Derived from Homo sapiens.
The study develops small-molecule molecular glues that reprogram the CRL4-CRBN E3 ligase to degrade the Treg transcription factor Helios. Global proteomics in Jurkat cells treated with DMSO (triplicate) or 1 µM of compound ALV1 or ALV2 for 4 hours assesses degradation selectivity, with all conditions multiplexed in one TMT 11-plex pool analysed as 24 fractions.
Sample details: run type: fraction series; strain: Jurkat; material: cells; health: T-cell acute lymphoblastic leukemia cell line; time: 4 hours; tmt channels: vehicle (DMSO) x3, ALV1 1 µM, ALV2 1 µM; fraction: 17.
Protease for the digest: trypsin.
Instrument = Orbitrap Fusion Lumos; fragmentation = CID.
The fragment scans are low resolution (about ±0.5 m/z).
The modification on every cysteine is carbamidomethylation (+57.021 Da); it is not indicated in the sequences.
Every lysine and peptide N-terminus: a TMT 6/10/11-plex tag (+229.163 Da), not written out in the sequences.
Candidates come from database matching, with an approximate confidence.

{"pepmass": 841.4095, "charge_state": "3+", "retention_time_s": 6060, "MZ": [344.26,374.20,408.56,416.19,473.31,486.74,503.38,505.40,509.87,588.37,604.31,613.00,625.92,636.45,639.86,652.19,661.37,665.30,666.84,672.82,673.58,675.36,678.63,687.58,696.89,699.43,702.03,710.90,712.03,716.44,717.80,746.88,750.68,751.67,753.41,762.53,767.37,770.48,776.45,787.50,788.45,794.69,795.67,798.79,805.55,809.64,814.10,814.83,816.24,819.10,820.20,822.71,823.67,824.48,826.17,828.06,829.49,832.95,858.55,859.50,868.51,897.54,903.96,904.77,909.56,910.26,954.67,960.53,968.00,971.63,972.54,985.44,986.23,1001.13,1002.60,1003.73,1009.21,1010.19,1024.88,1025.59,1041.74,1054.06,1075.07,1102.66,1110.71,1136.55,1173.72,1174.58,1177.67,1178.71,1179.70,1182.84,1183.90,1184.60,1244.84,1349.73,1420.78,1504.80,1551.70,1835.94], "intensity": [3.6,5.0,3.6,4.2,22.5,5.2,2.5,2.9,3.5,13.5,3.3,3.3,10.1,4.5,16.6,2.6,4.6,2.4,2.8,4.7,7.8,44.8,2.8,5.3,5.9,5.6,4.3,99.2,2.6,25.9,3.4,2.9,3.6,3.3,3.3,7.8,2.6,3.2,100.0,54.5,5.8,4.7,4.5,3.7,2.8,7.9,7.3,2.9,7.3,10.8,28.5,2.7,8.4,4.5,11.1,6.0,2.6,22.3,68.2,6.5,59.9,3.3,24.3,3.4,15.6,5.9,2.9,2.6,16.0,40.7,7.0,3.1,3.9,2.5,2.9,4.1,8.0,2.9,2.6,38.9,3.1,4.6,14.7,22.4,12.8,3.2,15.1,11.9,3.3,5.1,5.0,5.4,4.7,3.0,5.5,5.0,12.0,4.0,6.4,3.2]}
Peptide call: ADRDESS[Formyl]PYAAMLAAQDVAQR, tentative, 45%; alternatively ADRDES[Formyl]SPYAAMLAAQDVAQR, tentative, 45%
Organism: Homo sapiens
Precursor neutral mass: 2521.207 Da
Peak labels, taking the likeliest candidate: [(344.26, "b(4) 2+"), (374.20, "y(3)"), (473.31, "y(4)"), (509.87, "b(7) 2+"), (588.37, "y(5)"), (639.86, "b(9) 2+"), (675.36, "b(10) 2+"), (687.58, "b(4)"), (699.43, "y(6)-NH3"), (710.90, "b(11) 2+"), (716.44, "y(6)"), (770.48, "y(7)-NH3"), (776.45, "b(12) 2+"), (787.50, "y(7)"), (832.95, "b(13) 2+"), (858.55, "y(8)"), (868.51, "b(14) 2+"), (903.96, "b(15) 2+"), (909.56, "y(17)-H2O 2+"), (968.00, "b(16) 2+"), (971.63, "y(9)"), (972.54, "y(9) isotope"), (1025.59, "b(17) 2+"), (1054.06, "y(19) 2+"), (1075.07, "b(18) 2+"), (1102.66, "y(10)"), (1110.71, "b(19) 2+"), (1173.72, "y(11)"), (1244.84, "y(12)"), (1349.73, "b(10)"), (1420.78, "b(11)"), (1504.80, "y(14)"), (1551.70, "b(12)"), (1835.94, "y(17)")]